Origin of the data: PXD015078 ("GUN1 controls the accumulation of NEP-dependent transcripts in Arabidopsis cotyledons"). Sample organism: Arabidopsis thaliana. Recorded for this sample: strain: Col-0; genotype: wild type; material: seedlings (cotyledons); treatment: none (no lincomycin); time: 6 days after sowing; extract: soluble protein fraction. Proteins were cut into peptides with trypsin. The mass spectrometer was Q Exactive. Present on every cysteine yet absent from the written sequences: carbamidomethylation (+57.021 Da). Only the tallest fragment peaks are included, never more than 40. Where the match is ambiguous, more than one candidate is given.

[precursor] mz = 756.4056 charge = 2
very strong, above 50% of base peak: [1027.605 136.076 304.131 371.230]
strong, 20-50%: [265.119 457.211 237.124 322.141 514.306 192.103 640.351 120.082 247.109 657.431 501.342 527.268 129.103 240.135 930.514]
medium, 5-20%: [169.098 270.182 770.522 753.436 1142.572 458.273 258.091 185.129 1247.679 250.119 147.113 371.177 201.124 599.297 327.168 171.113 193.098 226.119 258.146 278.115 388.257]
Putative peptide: YTGYPCLGVLLQK (99%)
Monoisotopic mass: 1510.7854 Da | Matched intensity: 72% | Cleavages seen: 8 of 12 | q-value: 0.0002 | Precursor neutral mass: 1510.797 Da | Order not fixed by the main ion series: Y1-T2, P5-C6, G8-V9, L11-Q12
Peaks accounted for: y9+ (1027.61), imm(Y) (136.08), b3-H2O+ (304.13), y3-NH3+ (371.23), b2+ (265.12), a2+ (237.12), b3+ (322.14), y9++ (514.31), internal PCLGVL (640.35), b2-H2O+ (247.11), y6+ (657.43), y4+ (501.34), internal PCLGV (527.27), y1-H2O+ (129.10), internal LGV (270.18), y7+ (770.52), internal PC (258.09), y11+ (1247.68), y1+ (147.11), internal PCL (371.18), internal LG (171.11), y2-NH3+ (258.15), y3+ (388.26)